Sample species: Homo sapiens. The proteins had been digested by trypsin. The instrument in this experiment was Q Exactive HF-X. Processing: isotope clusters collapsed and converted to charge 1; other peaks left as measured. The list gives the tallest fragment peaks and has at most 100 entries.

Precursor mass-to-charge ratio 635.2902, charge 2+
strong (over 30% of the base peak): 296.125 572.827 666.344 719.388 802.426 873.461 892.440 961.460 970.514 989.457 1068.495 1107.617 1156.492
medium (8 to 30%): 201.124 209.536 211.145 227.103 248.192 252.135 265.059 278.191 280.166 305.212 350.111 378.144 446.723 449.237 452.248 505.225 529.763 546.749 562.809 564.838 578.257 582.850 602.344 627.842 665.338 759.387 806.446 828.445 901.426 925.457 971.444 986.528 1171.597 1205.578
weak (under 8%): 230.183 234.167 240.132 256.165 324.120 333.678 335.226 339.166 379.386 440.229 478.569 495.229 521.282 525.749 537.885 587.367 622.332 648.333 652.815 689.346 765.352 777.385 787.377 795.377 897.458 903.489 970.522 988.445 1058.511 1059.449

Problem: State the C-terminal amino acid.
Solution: K (lysine).

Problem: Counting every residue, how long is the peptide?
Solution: 11 residues long.

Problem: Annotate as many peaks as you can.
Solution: 248.192 [y2], 335.226 [y3], 666.344 [y6], 333.678 [y6^2], 795.377 [y7], 892.440 [y8], 446.723 [y8^2], 1059.449 [y9], 1156.492 [y10], 211.145 [b2], 378.144 [b3], 230.183 [y2-H2O], 602.344 [y6-CH4SO], 648.333 [y6-H2O], 777.385 [y7-H2O], 828.445 [y8-CH4SO], 961.460 [y9-H3PO4], 1058.511 [y10-H3PO4], 529.763 [y10-H3PO4^2], 280.166 [b3-H3PO4]

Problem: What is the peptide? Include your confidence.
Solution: LPS(+79.97)PEPSM(+15.99)SPK(+4.03), 99%